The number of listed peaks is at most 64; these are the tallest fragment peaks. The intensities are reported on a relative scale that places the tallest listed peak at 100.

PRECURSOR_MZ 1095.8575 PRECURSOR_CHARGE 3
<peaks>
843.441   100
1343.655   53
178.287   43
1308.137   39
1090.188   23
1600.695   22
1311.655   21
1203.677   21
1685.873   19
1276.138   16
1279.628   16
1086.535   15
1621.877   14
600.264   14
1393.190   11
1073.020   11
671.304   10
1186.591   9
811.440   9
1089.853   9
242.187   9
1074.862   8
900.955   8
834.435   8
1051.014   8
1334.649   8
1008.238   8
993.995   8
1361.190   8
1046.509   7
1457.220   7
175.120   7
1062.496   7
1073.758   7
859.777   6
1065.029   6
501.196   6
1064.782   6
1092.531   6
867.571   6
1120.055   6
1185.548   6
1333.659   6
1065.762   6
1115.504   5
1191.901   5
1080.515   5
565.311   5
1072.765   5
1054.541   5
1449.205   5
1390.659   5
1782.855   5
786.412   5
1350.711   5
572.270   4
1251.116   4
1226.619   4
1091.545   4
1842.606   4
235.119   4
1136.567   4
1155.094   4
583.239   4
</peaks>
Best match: GDGE(+14.02)QVAGGETVANWDPHTM(+15.99)PVITEVSGFVR
ID confidence: low
Alternatives: GD(+14.02)GEQVAGGETVANWDPHTM(+15.99)PVITEVSGFVR, very low
Protein: DNA-directed RNA polymerase subunit beta' (rpoC, P0A8T8)
Location: 1006-1036
Interpreted peaks (first sequence):
175.120: y1
235.119: internal PH
501.196: b5
565.311: y5
572.270: a6
583.239: b6-17
600.264: b6
671.304: b7
811.440: y15-64(2+)
834.435: y15-18(2+)
843.441: y15(2+)
900.955: y16(2+)
993.995: y17(2+)
1051.014: y18(2+)
1054.541: y19-64(2+)
1086.535: y19(2+)
1089.853: parent-18(3+)
1090.188: parent-17(3+)
1185.548: b13
1186.591: y21(2+)
1203.677: y11
1251.116: y22(2+)
1276.138: y24-64(2+)
1279.628: y23(2+)
1308.137: y24(2+)
1311.655: y25-64(2+)
1334.649: y25-18(2+)
1343.655: y25(2+)
1350.711: y12
1361.190: y26-64(2+)
1393.190: y26(2+)
1457.220: y27(2+)
1600.695: b16
1621.877: y15-64
1685.873: y15

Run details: The biological material was derived from Escherichia coli. Recorded for this sample: fraction: peptide SEC fraction 5. Protease: trypsin. Fragment spectra were generated by HCD and measured on Orbitrap Fusion Lumos.